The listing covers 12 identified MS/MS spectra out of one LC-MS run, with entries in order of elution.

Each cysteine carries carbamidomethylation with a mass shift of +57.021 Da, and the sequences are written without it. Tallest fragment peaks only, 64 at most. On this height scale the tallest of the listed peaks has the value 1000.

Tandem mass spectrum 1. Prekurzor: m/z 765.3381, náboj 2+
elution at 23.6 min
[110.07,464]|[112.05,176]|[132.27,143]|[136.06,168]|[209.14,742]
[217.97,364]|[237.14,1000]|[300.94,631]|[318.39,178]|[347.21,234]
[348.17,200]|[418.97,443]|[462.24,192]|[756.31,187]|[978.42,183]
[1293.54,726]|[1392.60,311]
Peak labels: 110.07: H immonium, 209.14: a2, 237.14: b2, 347.21: y3, 348.17: b3-H2O, 462.24: y4, 756.31: precursor-H2O²⁺, 978.42: y9, 1293.54: y12, 1392.60: y13
Putative IDs:
1. HVEDASNAEDDATR 0.90
Calculated mass: 1528.6390 Da | Error: +14.8 ppm | Residues whose order the peaks leave open: E3-A5, S6-D10, A12-R14

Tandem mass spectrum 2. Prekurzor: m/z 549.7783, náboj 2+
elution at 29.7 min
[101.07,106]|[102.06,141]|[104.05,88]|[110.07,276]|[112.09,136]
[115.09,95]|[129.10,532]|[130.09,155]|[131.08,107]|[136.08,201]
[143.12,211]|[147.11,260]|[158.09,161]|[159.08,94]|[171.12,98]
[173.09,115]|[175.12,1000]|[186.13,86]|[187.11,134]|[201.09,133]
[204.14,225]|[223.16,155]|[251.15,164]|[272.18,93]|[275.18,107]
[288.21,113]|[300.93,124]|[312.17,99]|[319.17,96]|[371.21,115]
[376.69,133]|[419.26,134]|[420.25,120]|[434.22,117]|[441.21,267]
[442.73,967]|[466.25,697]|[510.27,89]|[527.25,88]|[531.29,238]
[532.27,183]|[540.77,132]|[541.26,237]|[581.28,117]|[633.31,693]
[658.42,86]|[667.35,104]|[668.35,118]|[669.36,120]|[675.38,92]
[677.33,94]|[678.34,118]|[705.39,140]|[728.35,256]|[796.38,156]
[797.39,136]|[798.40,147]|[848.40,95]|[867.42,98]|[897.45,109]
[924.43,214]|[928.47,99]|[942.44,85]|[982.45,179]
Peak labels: 101.07: Q immonium, 112.09: R-NH3 immonium, 136.08: Y immonium, 158.09: y1-NH3, 175.12: y1, 187.11: a2, 371.21: b3, 434.22: y6-NH3²⁺, 442.73: y6²⁺, 466.25: y3, 540.77: precursor-H2O²⁺, 541.26: precursor-NH3²⁺, 581.28: y4, 633.31: b5, 728.35: y5, 796.38: b6, 867.42: y6-NH3, 924.43: b7, 982.45: y7-NH3
Putative IDs:
1. VDRFDYQR 0.99
Calculated mass: 1097.5254 Da | Error: +15.1 ppm | Residues whose order the peaks leave open: V1-D2

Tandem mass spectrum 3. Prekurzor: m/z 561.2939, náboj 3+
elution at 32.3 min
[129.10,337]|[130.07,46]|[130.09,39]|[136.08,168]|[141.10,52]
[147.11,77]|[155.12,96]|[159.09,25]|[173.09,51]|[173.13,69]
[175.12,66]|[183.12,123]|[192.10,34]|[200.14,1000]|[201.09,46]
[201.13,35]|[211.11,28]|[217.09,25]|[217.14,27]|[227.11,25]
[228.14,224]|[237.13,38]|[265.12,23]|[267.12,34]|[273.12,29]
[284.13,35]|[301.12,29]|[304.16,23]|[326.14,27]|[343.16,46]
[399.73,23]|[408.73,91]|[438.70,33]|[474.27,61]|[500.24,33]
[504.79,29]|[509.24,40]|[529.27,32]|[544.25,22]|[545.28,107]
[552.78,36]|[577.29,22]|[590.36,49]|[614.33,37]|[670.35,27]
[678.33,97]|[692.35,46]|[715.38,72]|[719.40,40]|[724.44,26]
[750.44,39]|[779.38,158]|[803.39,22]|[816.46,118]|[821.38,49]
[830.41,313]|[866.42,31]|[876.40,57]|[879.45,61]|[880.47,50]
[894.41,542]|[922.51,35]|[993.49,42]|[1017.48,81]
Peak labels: 129.10: y1-H2O, 130.09: y1-NH3, 136.08: Y immonium, 147.11: y1, 159.09: W immonium, 237.13: a2, 265.12: b2, 399.73: y7-H2O²⁺, 408.73: y7²⁺, 590.36: y5, 719.40: y6, 816.46: y7, 866.42: b7
Putative IDs:
1. YTDKTWAPETDKVK 0.90
Calculated mass: 1680.8359 Da | Error: +14.2 ppm | Residues whose order the peaks leave open: Y1-T2, D3-A7, T10-V13

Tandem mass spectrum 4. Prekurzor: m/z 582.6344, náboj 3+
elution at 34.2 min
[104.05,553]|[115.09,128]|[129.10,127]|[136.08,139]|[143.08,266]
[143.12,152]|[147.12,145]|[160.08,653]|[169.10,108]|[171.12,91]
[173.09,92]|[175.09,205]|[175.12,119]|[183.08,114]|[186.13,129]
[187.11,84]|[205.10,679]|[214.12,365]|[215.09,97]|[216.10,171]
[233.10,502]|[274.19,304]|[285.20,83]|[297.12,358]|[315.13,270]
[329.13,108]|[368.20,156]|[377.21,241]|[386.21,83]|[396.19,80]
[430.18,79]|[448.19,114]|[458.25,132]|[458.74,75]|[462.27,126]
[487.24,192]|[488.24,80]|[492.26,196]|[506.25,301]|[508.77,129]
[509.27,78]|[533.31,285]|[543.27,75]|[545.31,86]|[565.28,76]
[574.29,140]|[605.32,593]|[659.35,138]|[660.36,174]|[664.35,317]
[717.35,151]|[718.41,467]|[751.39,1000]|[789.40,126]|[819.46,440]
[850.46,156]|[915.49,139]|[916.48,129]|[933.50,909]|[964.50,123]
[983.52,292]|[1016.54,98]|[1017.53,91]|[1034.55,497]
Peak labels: 115.09: a2, 129.10: y1-H2O, 136.08: Y immonium, 143.08: b2, 147.12: y1, 186.13: a3, 214.12: b3, 492.26: y8²⁺, 717.35: y12²⁺, 983.52: y8
Putative IDs:
1. AAAVADYTPDAYRPHK 0.90
Calculated mass: 1744.8533 Da | Error: +16.1 ppm | Residues whose order the peaks leave open: A5-T8, P9-H15
Likely also present: MTNTLVETEK, 2+, precursor 583.30. Ions: 233.10: b2, 377.21: y3, 448.19: b4, 506.25: y4, 605.32: y5, 718.41: y6, 819.46: y7, 933.50: y8, 1034.55: y9

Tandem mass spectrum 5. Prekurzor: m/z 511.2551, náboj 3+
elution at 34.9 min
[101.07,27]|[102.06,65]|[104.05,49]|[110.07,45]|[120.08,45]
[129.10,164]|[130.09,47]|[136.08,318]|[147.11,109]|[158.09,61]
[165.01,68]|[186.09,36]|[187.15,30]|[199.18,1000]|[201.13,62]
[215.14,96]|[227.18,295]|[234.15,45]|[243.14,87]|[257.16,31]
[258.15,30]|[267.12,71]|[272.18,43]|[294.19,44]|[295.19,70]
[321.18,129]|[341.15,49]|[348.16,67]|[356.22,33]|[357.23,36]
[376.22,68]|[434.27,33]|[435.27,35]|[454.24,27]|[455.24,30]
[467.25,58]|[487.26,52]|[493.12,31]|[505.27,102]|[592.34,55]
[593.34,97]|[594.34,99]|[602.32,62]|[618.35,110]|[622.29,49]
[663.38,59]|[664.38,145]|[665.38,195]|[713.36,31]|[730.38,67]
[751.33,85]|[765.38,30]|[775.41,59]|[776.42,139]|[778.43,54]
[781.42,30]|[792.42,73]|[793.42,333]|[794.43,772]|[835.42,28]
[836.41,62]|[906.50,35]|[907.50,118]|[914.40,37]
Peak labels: 101.07: Q immonium, 102.06: E immonium, 120.08: b2-H2O²⁺, 129.10: y1-H2O, 130.09: y1-NH3, 136.08: Y immonium, 147.11: y1, 257.16: b2, 258.15: y2-NH3, 376.22: y3, 487.26: y4-H2O, 505.27: y4, 618.35: y5, 622.29: b5, 751.33: b6, 781.42: y6, 914.40: b7
Putative IDs:
1. KQSYDEYLETQK 0.99
Calculated mass: 1530.7202 Da | Error: +15.2 ppm | Residues whose order the peaks leave open: K1-Q2, S3-D5, T10-Q11
Likely also present: LIEAGTISSK, 2+, precursor 509.80. Ions: 227.18: b2, 234.15: y2, 321.18: y3, 356.22: b3, 434.27: y4, 592.34: y6, 663.38: y7, 792.42: y8

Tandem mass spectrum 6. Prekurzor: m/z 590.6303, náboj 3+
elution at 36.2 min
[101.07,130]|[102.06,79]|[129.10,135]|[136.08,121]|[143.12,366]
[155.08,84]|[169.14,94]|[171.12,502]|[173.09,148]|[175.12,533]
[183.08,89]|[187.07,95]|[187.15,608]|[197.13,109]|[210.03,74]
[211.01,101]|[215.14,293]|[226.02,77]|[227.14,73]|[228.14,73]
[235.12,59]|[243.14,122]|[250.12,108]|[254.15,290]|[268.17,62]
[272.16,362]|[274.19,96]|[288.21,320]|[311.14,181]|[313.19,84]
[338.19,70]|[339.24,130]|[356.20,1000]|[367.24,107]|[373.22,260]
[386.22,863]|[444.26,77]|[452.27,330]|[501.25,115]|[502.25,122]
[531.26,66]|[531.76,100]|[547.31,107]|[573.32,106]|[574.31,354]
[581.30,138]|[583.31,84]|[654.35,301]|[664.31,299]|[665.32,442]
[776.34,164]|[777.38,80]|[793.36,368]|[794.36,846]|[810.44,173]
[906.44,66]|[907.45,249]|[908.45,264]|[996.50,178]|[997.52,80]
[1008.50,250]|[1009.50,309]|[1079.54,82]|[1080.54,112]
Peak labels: 101.07: Q immonium, 102.06: a1, 129.10: y1-H2O, 173.09: a2, 183.08: b2-H2O, 311.14: b3-H2O, 338.19: y3-NH3, 452.27: y4, 583.31: y5, 654.35: y6, 810.44: y8, 996.50: y10
Putative IDs:
1. EAQSSTGIGEGVAMPHAK 0.90
Calculated mass: 1768.8414 Da | Error: +15.6 ppm | Residues whose order the peaks leave open: E1-I8, G9-E10, G11-V12, P15-K18
Likely also present: VATIEYDPNR, 2+, precursor 589.30. Ions: 171.12: b2, 175.12: y1, 272.16: b3, 386.22: y3, 501.25: y4, 664.31: y5, 793.36: y6, 906.44: y7

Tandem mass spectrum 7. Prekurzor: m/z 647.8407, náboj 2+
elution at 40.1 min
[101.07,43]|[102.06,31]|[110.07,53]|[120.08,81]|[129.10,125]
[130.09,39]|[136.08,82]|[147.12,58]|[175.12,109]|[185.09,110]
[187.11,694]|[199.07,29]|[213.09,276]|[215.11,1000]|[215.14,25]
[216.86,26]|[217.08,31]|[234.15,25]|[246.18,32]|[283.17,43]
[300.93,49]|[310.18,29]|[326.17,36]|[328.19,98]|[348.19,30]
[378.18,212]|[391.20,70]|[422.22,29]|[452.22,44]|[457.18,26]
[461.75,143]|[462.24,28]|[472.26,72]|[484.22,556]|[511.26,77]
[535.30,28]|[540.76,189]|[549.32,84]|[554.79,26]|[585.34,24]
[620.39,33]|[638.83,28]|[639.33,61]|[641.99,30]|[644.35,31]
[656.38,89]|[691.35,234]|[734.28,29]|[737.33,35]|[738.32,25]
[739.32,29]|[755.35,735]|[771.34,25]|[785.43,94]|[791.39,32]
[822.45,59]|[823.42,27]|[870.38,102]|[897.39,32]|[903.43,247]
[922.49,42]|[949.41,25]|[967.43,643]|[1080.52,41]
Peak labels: 102.06: E immonium, 110.07: H immonium, 175.12: y1, 461.75: y8²⁺, 472.26: y4, 638.83: precursor-H2O²⁺, 639.33: precursor-NH3²⁺, 656.38: y6, 785.43: y7, 823.42: b7, 922.49: y8
Putative IDs:
1. WSVHEAIPAER 0.90
Calculated mass: 1293.6466 Da | Error: +15.6 ppm | Residues whose order the peaks leave open: W1-V3, A6-I7, P8-E10

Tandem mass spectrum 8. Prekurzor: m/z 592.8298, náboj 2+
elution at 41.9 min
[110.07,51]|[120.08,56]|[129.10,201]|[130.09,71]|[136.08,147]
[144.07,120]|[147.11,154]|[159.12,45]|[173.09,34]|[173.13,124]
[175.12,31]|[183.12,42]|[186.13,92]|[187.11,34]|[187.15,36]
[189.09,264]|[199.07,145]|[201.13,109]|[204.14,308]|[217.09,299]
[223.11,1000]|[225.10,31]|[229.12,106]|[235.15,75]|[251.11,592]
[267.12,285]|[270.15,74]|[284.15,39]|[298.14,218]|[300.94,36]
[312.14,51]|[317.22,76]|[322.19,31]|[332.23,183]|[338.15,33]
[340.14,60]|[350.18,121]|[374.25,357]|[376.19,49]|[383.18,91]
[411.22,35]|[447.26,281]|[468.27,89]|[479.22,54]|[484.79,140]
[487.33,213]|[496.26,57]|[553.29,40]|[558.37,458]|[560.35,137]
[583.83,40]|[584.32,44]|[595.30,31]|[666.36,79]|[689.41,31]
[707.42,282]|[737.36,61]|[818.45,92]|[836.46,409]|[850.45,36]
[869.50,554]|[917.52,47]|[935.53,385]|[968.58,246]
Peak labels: 120.08: F immonium, 129.10: y1-H2O, 130.09: y1-NH3, 136.08: Y immonium, 147.11: y1, 223.11: a2, 251.11: b2, 332.23: y3, 350.18: b3, 376.19: internal-VEF, 479.22: b4, 583.83: precursor-H2O²⁺, 689.41: y6-NH3, 818.45: y7-NH3, 917.52: y8-NH3
Putative IDs:
1. SYVEFLNGKK 0.85
2. SYVEFLNKGK 0.10
Two adjacent residues could be the other way round.
Calculated mass: 1183.6237 Da | Error: +18.0 ppm | Residues whose order the peaks leave open: S1-Y2, F5-N7, G8-K9

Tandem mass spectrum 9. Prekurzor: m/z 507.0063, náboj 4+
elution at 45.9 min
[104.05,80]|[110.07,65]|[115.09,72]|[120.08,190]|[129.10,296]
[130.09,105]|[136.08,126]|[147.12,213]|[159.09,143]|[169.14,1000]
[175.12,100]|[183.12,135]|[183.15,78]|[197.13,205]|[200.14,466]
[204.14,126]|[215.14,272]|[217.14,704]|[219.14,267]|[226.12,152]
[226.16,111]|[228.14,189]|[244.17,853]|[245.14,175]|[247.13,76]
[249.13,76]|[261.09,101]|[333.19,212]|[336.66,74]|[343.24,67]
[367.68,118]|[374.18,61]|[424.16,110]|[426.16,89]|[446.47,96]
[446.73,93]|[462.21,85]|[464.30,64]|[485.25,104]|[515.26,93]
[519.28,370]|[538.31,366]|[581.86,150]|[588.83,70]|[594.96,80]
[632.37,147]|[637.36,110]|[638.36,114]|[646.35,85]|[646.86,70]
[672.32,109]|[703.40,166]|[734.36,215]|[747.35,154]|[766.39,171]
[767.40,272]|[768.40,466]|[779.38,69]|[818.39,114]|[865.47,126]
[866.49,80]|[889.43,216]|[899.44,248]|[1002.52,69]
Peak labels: 104.05: M immonium, 110.07: H immonium, 129.10: y1-H2O, 130.09: y1-NH3, 147.12: y1, 159.09: W immonium, 215.14: a2, 446.47: y14⁴⁺, 446.73: y7²⁺, 515.26: y8²⁺, 594.96: y14³⁺, 779.38: y12²⁺
Putative IDs:
1. ELPQWVQDHKDELMEK 0.90
Calculated mass: 2023.9673 Da | Error: +14.2 ppm | Residues whose order the peaks leave open: E1-L2, P3-Q4, W5-D8, K10-E15

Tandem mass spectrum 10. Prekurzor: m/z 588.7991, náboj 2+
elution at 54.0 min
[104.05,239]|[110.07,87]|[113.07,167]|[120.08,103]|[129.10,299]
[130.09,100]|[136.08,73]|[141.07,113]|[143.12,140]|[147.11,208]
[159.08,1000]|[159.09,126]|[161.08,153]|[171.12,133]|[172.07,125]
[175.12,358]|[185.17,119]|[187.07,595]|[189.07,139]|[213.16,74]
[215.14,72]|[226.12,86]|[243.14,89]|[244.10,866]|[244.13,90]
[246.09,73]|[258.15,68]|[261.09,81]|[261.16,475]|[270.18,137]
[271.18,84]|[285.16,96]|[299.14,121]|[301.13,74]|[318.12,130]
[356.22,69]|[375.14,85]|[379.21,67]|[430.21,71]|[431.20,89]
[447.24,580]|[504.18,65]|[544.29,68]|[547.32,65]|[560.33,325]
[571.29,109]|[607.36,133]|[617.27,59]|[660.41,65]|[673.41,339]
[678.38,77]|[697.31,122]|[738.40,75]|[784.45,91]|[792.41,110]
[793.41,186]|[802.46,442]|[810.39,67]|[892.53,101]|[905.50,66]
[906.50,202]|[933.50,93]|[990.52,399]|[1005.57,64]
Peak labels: 104.05: M immonium, 129.10: y1-H2O, 130.09: y1-NH3, 147.11: y1, 159.08: a2, 159.09: W immonium, 161.08: internal-GM-CO, 187.07: b2, 189.07: internal-GM, 215.14: internal-EL-CO, 243.14: internal-EL, 244.10: b3, 244.13: y2-NH3, 261.09: internal-ME, 261.16: y2, 301.13: internal-WN, 318.12: internal-GME, 356.22: internal-ELL, 375.14: b4, 430.21: y3-NH3, 431.20: internal-GMEL, 447.24: y3, 504.18: b5, 560.33: y4, 617.27: b6, 673.41: y5, 784.45: y6-H2O, 802.46: y6, 933.50: y7, 990.52: y8
Putative IDs:
1. DAGMELLWNK 0.99
Calculated mass: 1175.5645 Da | Error: +16.3 ppm | Residues whose order the peaks leave open: D1-A2
Likely also present: GLVLDQAVFGR, 2+, precursor 587.84. Ions: 171.12: b2, 175.12: y1, 270.18: b3, 379.21: y3, 792.41: y7, 905.50: y8

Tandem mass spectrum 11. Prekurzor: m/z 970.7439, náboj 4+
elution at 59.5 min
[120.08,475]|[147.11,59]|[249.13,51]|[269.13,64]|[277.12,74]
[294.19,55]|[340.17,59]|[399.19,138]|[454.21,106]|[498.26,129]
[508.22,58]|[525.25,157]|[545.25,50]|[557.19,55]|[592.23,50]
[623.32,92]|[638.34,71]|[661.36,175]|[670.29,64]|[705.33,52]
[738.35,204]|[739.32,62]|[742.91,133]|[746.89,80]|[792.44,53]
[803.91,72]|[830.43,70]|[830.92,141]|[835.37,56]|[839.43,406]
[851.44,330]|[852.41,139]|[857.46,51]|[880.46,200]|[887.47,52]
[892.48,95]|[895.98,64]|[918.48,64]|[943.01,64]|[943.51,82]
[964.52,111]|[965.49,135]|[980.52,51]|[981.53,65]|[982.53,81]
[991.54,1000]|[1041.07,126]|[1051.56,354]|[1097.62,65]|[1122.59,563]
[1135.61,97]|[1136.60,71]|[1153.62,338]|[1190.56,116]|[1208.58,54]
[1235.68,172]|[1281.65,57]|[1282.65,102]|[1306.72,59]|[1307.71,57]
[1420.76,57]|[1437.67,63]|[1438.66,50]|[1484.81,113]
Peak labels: 120.08: F immonium, 147.11: y1, 249.13: a2, 277.12: b2, 399.19: internal-PTAE, 498.26: internal-PTAEV, 592.23: b5, 661.36: y17³⁺, 742.91: y12²⁺, 792.44: y13²⁺, 892.48: y15²⁺, 943.01: y16²⁺, 943.51: y16²⁺ isotope, 982.53: y17-H2O²⁺, 991.54: y17²⁺, 1041.07: y18²⁺, 1097.62: y19²⁺, 1484.81: y12
Putative IDs:
1. FEEDAFLIEDNDTFLVPTAEVPVTNYHRDEILK 0.90
Calculated mass: 3878.8891 Da | Error: +14.8 ppm | Residues whose order the peaks leave open: F1-E2, E3-A5, F6-F14, A19-E20, P22-L32

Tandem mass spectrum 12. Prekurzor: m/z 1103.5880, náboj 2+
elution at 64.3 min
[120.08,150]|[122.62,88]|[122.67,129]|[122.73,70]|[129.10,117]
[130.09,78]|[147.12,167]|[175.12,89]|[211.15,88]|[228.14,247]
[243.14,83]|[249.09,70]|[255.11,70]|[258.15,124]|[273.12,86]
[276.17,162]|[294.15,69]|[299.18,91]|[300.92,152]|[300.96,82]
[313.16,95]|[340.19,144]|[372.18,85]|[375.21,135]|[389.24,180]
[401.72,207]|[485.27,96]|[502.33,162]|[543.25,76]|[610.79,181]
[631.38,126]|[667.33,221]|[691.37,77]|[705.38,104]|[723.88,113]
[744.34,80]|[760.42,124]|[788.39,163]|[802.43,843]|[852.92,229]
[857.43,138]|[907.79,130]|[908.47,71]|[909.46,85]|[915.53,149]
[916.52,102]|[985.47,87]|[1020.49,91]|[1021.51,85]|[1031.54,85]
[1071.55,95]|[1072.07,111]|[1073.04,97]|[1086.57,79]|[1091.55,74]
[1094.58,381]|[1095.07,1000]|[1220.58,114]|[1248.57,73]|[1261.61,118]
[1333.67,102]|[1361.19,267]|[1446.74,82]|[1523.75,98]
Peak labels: 129.10: y1-H2O, 130.09: y1-NH3, 147.12: y1, 258.15: y2-H2O, 372.18: internal-IEE, 389.24: y3, 485.27: internal-ELIE, 502.33: y4, 610.79: b10²⁺, 631.38: y5, 667.33: b11²⁺, 723.88: b12²⁺, 744.34: b6, 760.42: y6, 788.39: b13²⁺, 852.92: b14²⁺, 857.43: b7, 909.46: b15²⁺, 1020.49: b8, 1021.51: b17-H2O²⁺, 1094.58: precursor-H2O²⁺, 1095.07: precursor-NH3²⁺, 1220.58: b10, 1333.67: b11, 1446.74: b12
Putative IDs:
1. QSERNEIYAELIEELLEK 0.90
Calculated mass: 2205.1165 Da | Error: +20.4 ppm | Residues whose order the peaks leave open: Q1-E6, A9-E10, L16-E17

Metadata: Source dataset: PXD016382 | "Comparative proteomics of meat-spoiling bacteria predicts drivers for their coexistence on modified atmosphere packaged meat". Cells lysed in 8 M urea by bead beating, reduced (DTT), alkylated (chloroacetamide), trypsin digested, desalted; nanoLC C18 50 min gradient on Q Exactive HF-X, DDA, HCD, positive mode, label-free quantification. The protease used was trypsin. Instrument: Q Exactive HF-X (fragmentation by HCD).